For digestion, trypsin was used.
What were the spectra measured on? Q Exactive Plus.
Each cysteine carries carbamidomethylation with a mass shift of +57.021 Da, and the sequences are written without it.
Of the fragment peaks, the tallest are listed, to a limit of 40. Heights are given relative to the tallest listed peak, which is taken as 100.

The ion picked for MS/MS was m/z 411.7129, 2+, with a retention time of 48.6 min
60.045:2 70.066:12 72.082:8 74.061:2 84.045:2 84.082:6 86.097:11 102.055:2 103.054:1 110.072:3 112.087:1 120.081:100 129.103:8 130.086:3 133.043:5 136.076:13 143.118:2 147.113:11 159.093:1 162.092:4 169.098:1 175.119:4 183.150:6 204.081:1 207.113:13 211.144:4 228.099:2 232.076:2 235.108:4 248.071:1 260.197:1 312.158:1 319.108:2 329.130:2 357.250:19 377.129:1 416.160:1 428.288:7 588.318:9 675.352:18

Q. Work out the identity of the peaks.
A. 120.081 = immonium F | 357.250 = y3 | 675.352 = y6 | 207.113 = a2 | 70.066 = immonium P | 86.097 = immonium L/I | 147.113 = y1 | 588.318 = y5 | 129.103 = y1-H2O | 428.288 = y4 | 183.150 = int(PI-CO) | 84.082 = immonium K-NH3 | 133.043 = immonium C(cam) | 235.108 = b2 | 211.144 = int(PI) | 130.086 = y1-NH3 | 232.076 = int(CA) | 319.108 = int(SCA) | 60.045 = immonium S | 329.130 = int(CAP) | 260.197 = y2 | 169.098 = int(AP) | 204.081 = int(CA-CO) | 377.129 = b3-H2O | 416.160 = int(SCAP) | 248.071 = int(SC)

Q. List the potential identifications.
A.
1. FSCAPIK | 99%

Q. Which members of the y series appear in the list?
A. y1, y2, y3, y4, y5 and y6.

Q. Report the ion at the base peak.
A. Identity of m/z 120.081: immonium F - the immonium ion of phenylalanine.